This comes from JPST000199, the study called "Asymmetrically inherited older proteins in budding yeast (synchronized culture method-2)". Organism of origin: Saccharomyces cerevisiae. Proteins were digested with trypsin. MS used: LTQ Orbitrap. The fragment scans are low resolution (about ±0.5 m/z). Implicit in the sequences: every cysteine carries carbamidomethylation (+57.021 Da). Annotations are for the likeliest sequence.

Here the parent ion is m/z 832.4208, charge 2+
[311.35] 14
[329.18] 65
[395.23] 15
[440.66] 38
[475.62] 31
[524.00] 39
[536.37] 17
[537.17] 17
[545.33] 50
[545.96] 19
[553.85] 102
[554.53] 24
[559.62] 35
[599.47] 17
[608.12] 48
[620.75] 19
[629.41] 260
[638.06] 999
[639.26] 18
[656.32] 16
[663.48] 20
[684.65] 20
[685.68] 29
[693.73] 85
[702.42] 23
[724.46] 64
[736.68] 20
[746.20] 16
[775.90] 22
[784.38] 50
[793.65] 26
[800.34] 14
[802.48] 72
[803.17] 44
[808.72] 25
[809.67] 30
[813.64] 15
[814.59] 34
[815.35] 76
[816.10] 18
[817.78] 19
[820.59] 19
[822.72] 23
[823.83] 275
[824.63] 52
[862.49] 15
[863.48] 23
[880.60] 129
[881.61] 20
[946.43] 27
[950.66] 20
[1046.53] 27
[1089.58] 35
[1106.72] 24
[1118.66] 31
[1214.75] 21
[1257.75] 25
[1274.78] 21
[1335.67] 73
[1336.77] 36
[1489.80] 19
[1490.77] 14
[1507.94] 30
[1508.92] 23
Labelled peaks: 329.18 [y3], 656.32 [y6], 880.60 [y8], 440.66 [y8^2+], 1106.72 [y10], 553.85 [y10^2+], 1274.78 [y12], 638.06 [y12^2+], 702.42 [y13^2+], 775.90 [y14^2+], 784.38 [b7], 1335.67 [b12], 863.48 [y8-NH3], 1089.58 [y10-NH3], 1257.75 [y12-NH3], 693.73 [y13-H2O^2+ or y13-NH3^2+], 881.61 [y8 iso1], 1336.77 [b12 iso1]
Match: IFEPAPESHNGRPGR
P(correct): 99%
Modifications: none | Elemental formula: C72H110N24O22 | Theoretical neutral mass: 1662.8227 Da | Mass error: +2.6 ppm | Matched intensity: 50% | Bonds covered: 7 of 14 | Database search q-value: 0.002 | Organism: Saccharomyces cerevisiae | Precursor neutral mass: 1662.827 Da